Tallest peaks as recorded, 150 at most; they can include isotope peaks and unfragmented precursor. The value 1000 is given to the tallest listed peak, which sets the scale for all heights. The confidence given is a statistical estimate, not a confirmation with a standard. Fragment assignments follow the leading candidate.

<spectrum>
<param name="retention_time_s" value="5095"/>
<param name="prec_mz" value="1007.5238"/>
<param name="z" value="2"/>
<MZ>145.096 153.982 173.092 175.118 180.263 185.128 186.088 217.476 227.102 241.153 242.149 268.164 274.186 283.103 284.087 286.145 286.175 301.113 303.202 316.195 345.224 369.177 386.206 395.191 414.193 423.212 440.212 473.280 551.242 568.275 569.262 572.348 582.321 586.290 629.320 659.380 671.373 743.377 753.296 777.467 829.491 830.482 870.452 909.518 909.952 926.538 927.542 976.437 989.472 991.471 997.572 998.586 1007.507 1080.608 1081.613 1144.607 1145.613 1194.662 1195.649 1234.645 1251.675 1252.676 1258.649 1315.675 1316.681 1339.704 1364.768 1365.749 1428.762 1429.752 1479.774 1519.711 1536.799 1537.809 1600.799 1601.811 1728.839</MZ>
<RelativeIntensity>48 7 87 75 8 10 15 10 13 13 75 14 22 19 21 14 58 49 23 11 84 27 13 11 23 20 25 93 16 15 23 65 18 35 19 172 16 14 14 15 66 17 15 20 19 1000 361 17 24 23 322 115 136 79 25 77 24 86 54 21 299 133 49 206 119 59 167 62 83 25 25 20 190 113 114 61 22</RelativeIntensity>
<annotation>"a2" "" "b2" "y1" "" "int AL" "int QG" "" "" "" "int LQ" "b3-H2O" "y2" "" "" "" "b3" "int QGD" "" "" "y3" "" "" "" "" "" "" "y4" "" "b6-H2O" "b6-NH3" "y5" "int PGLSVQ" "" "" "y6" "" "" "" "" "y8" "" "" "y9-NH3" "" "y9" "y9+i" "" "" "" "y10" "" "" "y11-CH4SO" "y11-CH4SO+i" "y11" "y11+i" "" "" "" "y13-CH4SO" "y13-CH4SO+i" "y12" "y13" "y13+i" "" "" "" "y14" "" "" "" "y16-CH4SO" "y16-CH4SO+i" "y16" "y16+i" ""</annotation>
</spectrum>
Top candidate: TALQGDLGNM(+15.99)APGLSVQAVR (near certain, 99%)
Monoisotopic mass: 2013.0313 Da; Mass error: +0.9 ppm; Intensity explained: 77%; Cleavages seen: 16 of 19; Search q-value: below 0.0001; Order not fixed by the main ion series: T1-A2, G5-D6, G13-L14

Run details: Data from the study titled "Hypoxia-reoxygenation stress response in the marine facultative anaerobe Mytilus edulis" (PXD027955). Source organism: Mytilus edulis. Recorded for this sample: material: digestive gland mitochondria; extract: phosphoprotein enrichment; treatment: normoxic control. Proteolysis: trypsin. Instrument | Q Exactive.